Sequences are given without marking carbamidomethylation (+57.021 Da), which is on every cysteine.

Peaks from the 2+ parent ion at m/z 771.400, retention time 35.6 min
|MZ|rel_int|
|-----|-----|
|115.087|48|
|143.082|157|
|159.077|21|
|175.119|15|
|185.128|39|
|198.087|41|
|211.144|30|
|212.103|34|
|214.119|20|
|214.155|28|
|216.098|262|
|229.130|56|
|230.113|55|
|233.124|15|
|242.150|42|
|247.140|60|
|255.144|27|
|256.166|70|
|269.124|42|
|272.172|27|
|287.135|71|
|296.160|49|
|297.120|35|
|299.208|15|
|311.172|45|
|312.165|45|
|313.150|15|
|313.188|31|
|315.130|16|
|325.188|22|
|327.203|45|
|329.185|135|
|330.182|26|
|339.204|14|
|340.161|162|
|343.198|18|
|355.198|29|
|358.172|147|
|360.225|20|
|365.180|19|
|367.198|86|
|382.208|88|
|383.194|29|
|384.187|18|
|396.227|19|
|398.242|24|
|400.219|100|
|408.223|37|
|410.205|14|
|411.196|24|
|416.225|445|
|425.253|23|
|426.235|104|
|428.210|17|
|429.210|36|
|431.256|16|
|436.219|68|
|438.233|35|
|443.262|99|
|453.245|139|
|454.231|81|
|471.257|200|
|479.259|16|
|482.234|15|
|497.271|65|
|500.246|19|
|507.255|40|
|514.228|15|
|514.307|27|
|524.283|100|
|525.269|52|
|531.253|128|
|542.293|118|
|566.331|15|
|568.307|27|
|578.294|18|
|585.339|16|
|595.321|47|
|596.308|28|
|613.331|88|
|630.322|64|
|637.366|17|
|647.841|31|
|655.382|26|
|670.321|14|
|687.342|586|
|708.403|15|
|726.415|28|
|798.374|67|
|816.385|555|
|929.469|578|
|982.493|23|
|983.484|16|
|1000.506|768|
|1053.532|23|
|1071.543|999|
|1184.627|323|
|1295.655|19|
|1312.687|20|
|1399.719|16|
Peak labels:
a2 115.087
b2 143.082
internal AS 159.077
y1 175.119
internal LA 185.128
internal SQ-18 198.087
b3-18 212.103
internal QL-28 214.155
internal SQ 216.098
b3 230.113
internal QL 242.150
y2-17 255.144
internal LAA 256.166
internal ASQ-18 269.124
y2 272.172
internal ASQ 287.135
y3-17 312.165
internal QLA 313.188
b4-18 340.161
b4 358.172
internal ASQL 400.219
y4 416.225
a5 443.262
b5-18 453.245
b5-17 454.231
b5 471.257
y5-17 514.228
b6-18 524.283
b6-17 525.269
y5 531.253
b6 542.293
a7 585.339
b7-18 595.321
b7-17 596.308
b7 613.331
y6 630.322
y13-18^2+ 647.841
y7-17 670.321
y7 687.342
b8-18 708.403
b8 726.415
y8-18 798.374
y8 816.385
y9 929.469
y10-18 982.493
y10-17 983.484
y10 1000.506
y11-18 1053.532
y11 1071.543
y12 1184.627
y13-17 1295.655
y13 1312.687
y14 1399.719
Potential peptides:
1) AASQLAALEGVDSGPR	99%
PTMs: none
Molecular formula: C64H108N20O24
Matched intensity: 82%
Order not shown by the fragments: S13-G14

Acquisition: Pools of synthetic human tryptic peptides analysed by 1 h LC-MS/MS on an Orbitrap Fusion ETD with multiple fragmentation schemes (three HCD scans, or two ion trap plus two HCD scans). Recorded for this sample: run type: standard. Precursor fragmentation: HCD. The sample consists of synthetic peptides.